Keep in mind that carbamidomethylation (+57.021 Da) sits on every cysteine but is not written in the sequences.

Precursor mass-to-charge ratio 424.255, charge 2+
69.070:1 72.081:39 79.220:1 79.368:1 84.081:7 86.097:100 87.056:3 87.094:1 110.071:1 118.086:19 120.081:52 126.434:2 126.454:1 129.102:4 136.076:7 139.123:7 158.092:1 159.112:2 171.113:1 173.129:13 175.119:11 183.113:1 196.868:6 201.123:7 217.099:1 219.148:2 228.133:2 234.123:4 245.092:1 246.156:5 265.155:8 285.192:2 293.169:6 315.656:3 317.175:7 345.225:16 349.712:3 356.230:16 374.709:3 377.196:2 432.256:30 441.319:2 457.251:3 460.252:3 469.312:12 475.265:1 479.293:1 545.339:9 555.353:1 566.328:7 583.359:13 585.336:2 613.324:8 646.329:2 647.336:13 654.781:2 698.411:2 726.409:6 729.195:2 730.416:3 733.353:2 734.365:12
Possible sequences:
  KGVAINFV, fairly confident, 95%
Molecular formula: C40H66N10O10; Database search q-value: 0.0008; Precursor neutral mass: 846.495 Da
Peak identities: 118.086 [y1]; 265.155 [y2]; 285.192 [b3]; 356.230 [b4]; 469.312 [b5]; 583.359 [b6]; 730.416 [b7]; 566.328 [b6-NH3]; 441.319 [a5]; 171.113 [VA internal]; 228.133 [IN internal]; 72.081 [imm. V]; 84.081 [imm. K-NH3]; 86.097 [imm. L/I]; 87.056 [imm. N]; 120.081 [imm. F]

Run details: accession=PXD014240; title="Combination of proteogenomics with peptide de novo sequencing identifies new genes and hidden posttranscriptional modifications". Sample origin: Sordaria macrospora. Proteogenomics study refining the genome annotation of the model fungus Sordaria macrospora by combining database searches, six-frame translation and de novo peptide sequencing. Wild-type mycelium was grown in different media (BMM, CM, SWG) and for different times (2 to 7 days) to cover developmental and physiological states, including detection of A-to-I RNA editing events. The protease here was trypsin.